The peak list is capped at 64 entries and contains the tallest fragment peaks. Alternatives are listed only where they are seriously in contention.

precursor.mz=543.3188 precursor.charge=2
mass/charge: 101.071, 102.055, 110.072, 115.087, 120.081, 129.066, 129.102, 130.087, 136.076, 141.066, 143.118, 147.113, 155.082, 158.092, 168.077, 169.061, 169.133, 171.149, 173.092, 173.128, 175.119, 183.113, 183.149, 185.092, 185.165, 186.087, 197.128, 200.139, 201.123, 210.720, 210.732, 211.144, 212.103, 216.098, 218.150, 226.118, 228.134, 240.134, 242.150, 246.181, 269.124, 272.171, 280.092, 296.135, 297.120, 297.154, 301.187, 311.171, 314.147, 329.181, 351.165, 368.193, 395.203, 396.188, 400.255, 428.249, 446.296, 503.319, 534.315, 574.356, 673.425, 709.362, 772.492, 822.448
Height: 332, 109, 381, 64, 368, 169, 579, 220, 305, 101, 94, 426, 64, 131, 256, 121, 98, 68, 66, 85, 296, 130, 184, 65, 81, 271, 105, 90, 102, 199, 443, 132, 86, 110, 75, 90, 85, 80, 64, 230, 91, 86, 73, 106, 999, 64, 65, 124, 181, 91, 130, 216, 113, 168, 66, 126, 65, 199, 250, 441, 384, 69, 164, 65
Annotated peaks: 101.071: a1, 129.066: internal AG, 129.102: y1-H2O, 130.087: y1-NH3, 147.113: y1, 158.092: a2, 168.077: b2-H2O, 169.061: b2-NH3, 173.128: internal SL-CO, 183.113: internal SL-H2O, 186.087: b2, 200.139: internal QV-CO, 201.123: internal SL, 216.098: internal AGS, 228.134: internal QV, 246.181: y2, 296.135: b3-H2O, 297.120: b3-NH3, 314.147: b3, 329.181: internal AGSL, 395.203: b4-H2O, 396.188: b4-NH3, 446.296: y4, 503.319: y5, 534.315: precursor-H2O^2+, 574.356: y6, 673.425: y7, 709.362: b8-H2O, 772.492: y8, 822.448: b9-H2O
Top candidate: QGQVVAGSLVK
Reliability: 99%
Formula: C47H84N14O15; Explained intensity: 59%; Cleavages seen: 8 of 10; Measured neutral mass: 1084.623 Da; Order not shown by the fragments: Q1-G2, S8-L9

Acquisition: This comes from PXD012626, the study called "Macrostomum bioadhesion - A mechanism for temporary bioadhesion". Biological source: Macrostomum lignano. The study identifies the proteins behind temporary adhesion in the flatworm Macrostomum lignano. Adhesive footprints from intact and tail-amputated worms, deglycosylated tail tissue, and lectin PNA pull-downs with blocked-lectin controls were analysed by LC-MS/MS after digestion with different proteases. Experimental condition: strain: DV1. Proteolytic enzyme: trypsin. For these measurements the instrument was Q Exactive and fragmentation was done by HCD.